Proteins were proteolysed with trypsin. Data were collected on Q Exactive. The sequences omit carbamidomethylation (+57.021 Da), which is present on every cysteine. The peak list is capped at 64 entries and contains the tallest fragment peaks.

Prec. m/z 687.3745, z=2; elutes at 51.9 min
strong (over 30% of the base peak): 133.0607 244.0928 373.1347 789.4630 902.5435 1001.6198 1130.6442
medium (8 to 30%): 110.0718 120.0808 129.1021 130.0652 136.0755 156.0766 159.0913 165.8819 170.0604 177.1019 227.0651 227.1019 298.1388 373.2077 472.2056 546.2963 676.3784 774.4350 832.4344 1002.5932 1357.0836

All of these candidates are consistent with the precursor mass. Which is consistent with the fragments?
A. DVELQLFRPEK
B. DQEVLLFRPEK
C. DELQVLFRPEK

The peptide is DQEVLLFRPEK (B).

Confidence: firm, 99%
Peak identities:
imm. F 120.0808
y1-H2O 129.1021
b2-NH3 227.0651
internal-PE 227.1019
b2 244.0928
b3 373.1347
y3 373.2077
b4 472.2056
y5 676.3784
y6 789.4630
y7 902.5435
y8 1001.6198
y9 1130.6442